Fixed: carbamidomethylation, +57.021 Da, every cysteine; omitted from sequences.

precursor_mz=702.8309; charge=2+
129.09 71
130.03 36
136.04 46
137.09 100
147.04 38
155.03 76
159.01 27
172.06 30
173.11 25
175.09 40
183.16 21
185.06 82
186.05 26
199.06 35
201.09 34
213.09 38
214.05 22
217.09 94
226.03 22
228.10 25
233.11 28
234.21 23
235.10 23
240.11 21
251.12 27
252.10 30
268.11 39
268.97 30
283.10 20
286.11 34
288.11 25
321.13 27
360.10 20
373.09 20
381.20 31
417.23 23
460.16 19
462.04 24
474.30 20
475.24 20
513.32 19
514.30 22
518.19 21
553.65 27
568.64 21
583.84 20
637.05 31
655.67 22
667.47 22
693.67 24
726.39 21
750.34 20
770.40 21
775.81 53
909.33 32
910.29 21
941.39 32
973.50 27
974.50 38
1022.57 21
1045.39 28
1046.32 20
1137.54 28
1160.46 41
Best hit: MLDK(+8.01)EDFTMMK(+8.01) (confidence 99%)
Mods: a heavy SILAC label on K4 and a heavy SILAC label on K11; Backbone bonds with an ion: 7 of 10; Neutral mass: 1403.647 Da; Order not fixed by the main ion series: M1-L2, E5-F7
What each peak is:
- y1+, 155.03
- y2+, 286.11
- y3+, 417.23
- y4+, 518.19
- y7+, 909.33
- y8+, 1045.39
- y9+, 1160.46
- b3+, 360.10
- y1-H2O+, 137.09
- y2-H2O+, 268.11
- a2+, 217.09
- prec-H2O++, 693.67
- y7+ iso1, 910.29
- y8+ iso1, 1046.32

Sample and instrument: Biological source: Homo sapiens. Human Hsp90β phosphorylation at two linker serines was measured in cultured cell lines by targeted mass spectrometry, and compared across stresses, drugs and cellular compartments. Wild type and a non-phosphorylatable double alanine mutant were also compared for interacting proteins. Analysis was carried out on Orbitrap Fusion. Fragment masses are of low resolution, good to about 0.5 m/z.